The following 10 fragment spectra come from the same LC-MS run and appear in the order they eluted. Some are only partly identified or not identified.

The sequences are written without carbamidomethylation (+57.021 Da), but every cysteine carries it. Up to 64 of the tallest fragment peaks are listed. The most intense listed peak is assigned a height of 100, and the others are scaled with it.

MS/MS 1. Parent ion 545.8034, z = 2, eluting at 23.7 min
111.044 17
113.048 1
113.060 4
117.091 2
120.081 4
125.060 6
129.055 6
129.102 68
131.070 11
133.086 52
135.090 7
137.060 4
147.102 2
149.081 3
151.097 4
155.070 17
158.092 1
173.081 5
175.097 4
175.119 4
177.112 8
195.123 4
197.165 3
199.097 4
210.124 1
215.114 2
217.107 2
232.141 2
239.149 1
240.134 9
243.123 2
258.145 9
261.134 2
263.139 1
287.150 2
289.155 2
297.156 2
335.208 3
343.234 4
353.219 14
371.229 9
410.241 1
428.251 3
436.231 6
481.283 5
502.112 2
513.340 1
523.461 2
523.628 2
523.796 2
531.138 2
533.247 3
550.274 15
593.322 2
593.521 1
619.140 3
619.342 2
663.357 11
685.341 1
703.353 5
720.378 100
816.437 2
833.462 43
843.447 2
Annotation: [(175.119, "y1"), (232.141, "y2"), (436.231, "y4"), (550.274, "y5"), (663.357, "y6"), (720.378, "y7"), (833.462, "y8"), (481.283, "y9²⁺"), (258.145, "b2"), (371.229, "b3"), (428.251, "b4"), (158.092, "y1-NH3"), (215.114, "y2-NH3"), (533.247, "y5-NH3"), (703.353, "y7-NH3"), (816.437, "y8-NH3"), (240.134, "b2-H2O"), (353.219, "b3-H2O"), (410.241, "b4-H2O"), (343.234, "a3"), (120.081, "imm. F")]
Sequence: (ac)-SKIGINGFGR
Chance of being right: 0.95

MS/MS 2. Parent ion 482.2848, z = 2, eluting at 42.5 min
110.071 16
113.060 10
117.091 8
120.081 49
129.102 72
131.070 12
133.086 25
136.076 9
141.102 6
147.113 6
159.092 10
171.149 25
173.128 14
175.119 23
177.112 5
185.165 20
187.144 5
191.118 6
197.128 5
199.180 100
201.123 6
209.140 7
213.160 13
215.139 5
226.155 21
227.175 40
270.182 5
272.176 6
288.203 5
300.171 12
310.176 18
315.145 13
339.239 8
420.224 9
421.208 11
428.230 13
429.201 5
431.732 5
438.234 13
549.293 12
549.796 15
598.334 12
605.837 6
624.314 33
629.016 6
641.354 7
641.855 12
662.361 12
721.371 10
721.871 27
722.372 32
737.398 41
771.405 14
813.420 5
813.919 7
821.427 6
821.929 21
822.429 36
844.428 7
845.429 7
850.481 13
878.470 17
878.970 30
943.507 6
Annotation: [(147.113, "y1"), (310.176, "y2"), (438.234, "y3"), (624.314, "y4"), (737.398, "y5"), (850.481, "y6"), (227.175, "b2"), (129.102, "y1-H2O"), (420.224, "y3-H2O"), (421.208, "y3-NH3"), (199.180, "a2"), (428.230, "internal IWQ"), (136.076, "imm. Y"), (159.092, "imm. W")]
Sequence: LLIWQYK
Chance of being right: 0.95

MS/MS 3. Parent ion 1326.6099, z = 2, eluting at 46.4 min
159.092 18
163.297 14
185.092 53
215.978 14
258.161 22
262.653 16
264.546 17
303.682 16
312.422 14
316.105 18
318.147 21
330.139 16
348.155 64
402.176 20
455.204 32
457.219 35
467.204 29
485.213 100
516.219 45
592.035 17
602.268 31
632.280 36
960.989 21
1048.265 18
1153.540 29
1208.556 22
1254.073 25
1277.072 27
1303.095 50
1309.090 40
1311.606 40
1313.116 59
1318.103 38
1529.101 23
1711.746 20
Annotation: -
Sequence: no peptide assigned

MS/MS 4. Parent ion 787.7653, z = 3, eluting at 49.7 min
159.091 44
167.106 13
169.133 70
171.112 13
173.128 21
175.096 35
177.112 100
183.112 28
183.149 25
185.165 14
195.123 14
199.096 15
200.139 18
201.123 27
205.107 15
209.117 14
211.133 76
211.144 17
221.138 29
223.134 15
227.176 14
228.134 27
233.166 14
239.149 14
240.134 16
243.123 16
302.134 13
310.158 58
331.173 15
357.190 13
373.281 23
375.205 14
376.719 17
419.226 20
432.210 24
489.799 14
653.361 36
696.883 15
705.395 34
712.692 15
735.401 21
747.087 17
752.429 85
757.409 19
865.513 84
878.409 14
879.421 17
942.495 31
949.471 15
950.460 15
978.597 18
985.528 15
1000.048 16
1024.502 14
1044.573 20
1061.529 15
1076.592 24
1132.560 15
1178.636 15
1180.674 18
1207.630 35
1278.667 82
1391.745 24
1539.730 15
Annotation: -
Sequence: not identified

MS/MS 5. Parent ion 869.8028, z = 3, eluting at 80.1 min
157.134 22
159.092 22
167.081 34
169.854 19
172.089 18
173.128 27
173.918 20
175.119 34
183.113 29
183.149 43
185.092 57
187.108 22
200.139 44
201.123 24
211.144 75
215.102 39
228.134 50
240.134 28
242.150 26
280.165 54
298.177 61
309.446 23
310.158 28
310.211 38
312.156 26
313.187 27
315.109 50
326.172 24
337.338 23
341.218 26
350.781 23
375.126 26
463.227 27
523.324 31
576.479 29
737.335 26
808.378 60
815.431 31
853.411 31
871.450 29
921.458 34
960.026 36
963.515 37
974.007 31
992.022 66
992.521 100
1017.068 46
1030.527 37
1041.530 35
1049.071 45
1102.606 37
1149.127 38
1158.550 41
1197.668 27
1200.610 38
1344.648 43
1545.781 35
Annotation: -
Sequence: no peptide assigned

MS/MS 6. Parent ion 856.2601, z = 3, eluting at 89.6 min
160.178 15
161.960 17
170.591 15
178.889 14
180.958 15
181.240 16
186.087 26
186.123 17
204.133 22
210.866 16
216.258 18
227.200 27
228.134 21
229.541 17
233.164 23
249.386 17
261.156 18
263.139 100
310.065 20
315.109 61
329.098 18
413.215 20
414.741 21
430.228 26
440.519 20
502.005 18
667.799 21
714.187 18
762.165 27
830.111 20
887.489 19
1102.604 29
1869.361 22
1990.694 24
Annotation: -
Sequence: no reliable match

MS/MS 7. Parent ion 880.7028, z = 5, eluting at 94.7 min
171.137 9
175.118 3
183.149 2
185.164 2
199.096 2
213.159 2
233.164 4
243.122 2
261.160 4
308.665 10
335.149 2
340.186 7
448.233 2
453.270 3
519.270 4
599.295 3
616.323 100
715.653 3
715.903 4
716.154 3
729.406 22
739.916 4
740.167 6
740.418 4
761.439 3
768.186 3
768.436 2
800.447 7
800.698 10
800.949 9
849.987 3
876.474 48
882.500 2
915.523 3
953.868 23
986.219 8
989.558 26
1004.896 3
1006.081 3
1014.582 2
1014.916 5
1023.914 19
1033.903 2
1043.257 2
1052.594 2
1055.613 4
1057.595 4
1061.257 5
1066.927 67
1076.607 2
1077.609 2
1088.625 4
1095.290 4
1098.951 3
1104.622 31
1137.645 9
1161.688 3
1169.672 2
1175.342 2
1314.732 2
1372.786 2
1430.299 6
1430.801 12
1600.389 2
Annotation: -
Sequence: unassigned

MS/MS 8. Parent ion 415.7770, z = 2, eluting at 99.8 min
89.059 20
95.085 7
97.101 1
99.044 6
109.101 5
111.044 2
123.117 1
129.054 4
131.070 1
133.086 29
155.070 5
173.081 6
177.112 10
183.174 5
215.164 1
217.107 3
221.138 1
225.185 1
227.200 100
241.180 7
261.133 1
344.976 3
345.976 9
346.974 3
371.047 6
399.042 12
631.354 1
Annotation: -
Sequence: unknown

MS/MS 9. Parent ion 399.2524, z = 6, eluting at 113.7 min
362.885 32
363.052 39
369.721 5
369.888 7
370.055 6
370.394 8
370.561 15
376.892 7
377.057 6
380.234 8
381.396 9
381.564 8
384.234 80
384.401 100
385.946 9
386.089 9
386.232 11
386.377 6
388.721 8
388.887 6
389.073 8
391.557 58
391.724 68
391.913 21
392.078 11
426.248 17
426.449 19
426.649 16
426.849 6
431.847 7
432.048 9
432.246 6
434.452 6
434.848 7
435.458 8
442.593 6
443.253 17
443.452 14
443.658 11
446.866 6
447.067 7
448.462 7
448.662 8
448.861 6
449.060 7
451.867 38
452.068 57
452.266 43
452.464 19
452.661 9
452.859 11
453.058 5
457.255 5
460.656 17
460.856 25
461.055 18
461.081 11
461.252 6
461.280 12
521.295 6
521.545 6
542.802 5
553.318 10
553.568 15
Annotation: -
Sequence: none found

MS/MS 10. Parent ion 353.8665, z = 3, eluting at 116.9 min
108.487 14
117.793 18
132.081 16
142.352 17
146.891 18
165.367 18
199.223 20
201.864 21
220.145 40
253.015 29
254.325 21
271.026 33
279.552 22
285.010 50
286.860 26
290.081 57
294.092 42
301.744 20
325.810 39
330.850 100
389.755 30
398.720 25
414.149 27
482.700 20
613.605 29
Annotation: -
Sequence: none found

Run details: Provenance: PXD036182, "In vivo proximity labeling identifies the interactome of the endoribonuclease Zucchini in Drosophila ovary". Species of origin: Drosophila melanogaster. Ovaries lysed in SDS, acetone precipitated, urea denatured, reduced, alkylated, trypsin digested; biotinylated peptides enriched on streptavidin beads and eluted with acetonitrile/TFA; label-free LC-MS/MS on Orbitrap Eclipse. Conditions of this sample: material: ovary; extract: streptavidin-enriched biotinylated peptides. Proteolysis was carried out with trypsin. Instrument and fragmentation method: Orbitrap Eclipse, HCD.